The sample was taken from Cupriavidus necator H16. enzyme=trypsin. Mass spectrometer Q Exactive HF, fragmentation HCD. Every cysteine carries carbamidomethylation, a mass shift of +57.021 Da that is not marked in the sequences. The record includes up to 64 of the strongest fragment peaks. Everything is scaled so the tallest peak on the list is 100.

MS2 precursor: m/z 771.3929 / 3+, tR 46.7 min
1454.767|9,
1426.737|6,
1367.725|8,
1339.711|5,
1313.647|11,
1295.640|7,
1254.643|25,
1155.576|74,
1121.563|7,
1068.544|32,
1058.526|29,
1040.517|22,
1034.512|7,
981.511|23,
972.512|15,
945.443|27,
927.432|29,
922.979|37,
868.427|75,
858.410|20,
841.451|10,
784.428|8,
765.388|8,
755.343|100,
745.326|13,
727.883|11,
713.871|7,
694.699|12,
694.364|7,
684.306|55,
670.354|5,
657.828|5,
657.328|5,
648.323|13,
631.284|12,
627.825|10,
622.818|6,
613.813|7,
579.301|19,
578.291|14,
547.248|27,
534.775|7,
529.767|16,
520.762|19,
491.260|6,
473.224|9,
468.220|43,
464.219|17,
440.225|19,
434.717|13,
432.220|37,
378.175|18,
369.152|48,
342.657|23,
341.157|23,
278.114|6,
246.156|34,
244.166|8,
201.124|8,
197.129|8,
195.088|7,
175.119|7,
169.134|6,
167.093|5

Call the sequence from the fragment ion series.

The neutral mass of the precursor (m/z 771.3929, 3+) is 2311.157 Da.

y ions, from the C-terminus, starting at water plus a proton (19.018):
y1 175.119: +156.101 = R
y2 246.156: +71.037 = A
y ion 432.220: +186.064 = tentatively W, or A + D, or E + G, order unknown
y ion 547.248: +115.028 = D
y ion 684.306: +137.058 = H
y ion 755.343: +71.037 = A
y ion 868.427: +113.084 = L/I
y ion 981.511: +113.084 = L/I
y ion 1068.544: +87.033 = S
y ion 1155.576: +87.032 = S
y ion 1254.643: +99.067 = V
y ion 1367.725: +113.082 = L/I
y ion 1454.767: +87.042 = S
Mass difference, last y ion to MH+: 857.40 = a stretch that the mass alone does not identify

b series, read from the N-terminus, starting from a proton (1.007):
b ion 369.152: +368.145 = a stretch that the mass alone does not identify
b ion 468.220: +99.068 = V
b ion 631.284: +163.064 = Y
b ion 745.326: +114.042 = N
b ion 858.410: +113.084 = L/I
b ion 945.443: +87.033 = S
b ion 1058.526: +113.083 = L/I

Putting the steps together: <368.145>VYNLSLVSSLLAHD<186.064>AR. This is not a full sequence. Mass does not tell L from I, so L stands for either.

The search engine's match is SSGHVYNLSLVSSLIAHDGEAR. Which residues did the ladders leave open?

368.145: SSGH, 368.144 by calculation
186.064: GE, 186.064 by calculation
Whole peptide: calculated 2311.156 Da, measured 2311.157.

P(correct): 99%
What each peak is: internal GH-CO at 167.093 | y1 at 175.119 | internal GH at 195.088 | internal LS at 201.124 | y2 at 246.156 | internal YN at 278.114 | a4 at 341.157 | y6²⁺ at 342.657 | b4 at 369.152 | y7²⁺ at 378.175 | y4 at 432.220 | y8²⁺ at 434.717 | a5 at 440.225 | b9-H2O²⁺ at 464.219 | b5 at 468.220 | b9²⁺ at 473.224 | y9²⁺ at 491.260 | b10-H2O²⁺ at 520.762 | b10²⁺ at 529.767 | y10²⁺ at 534.775 | y5 at 547.248 | y11²⁺ at 578.291 | b11²⁺ at 579.301 | b12-H2O²⁺ at 613.813 | b12²⁺ at 622.818 | y12²⁺ at 627.825 | b6 at 631.284 | b13-H2O²⁺ at 657.328 | b13-H2O²⁺ 13C at 657.828 | y6 at 684.306 | y19³⁺ at 694.364 | y19³⁺ 13C at 694.699 | b14-H2O²⁺ at 713.871 | y14²⁺ at 727.883 | b7 at 745.326 | y7 at 755.343 | precursor-H2O³⁺ at 765.388 | y15²⁺ at 784.428 | y16²⁺ at 841.451 | b8 at 858.410 | y8 at 868.427 | y17²⁺ at 922.979 | b9-H2O at 927.432 | b9 at 945.443 | y18²⁺ at 972.512 | y9 at 981.511 | b10-H2O at 1040.517 | b10 at 1058.526 | y10 at 1068.544 | y11 at 1155.576 | y12 at 1254.643 | b13-H2O at 1313.647 | y13 at 1367.725 | b14-H2O at 1426.737 | y14 at 1454.767